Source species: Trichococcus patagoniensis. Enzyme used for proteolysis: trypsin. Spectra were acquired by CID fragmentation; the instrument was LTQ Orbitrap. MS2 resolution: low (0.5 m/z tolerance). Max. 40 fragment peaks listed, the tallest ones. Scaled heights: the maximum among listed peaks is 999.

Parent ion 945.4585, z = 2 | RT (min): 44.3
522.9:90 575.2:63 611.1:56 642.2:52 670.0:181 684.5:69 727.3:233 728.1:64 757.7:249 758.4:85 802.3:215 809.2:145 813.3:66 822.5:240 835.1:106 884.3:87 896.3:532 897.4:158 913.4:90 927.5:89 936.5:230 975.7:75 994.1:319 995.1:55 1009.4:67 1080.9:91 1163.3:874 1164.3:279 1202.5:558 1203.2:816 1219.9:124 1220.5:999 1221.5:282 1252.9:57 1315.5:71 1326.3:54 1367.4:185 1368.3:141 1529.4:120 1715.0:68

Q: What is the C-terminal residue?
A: R = arginine.

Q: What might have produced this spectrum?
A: FVEFFGPGLSSM[Oxidation]TLADR, very high

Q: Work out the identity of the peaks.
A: 522.9 = b4, 575.2 = y5, 611.1 = y12++, 642.2 = a5, 670.0 = b5, 684.5 = y13++, 727.3 = b6, 728.1 = b6 isotope, 757.7 = y14++, 809.2 = y7, 813.3 = y15-H2O++, 822.5 = y15++, 896.3 = y8, 897.4 = y8 isotope, 936.5 = parent-H2O++, 994.1 = b9, 995.1 = b9 isotope, 1009.4 = y9, 1163.3 = y11, 1164.3 = y11 isotope, 1203.2 = y12-NH3, 1220.5 = y12, 1221.5 = y12 isotope, 1315.5 = b12, 1367.4 = y13, 1368.3 = y13 isotope, 1529.4 = b14

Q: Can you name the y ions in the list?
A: y5, y7, y8, y9, y11, y12, y13, y14 and y15.

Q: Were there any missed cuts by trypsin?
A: Zero.

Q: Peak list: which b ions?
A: b4, b5, b6, b9, b12 and b14.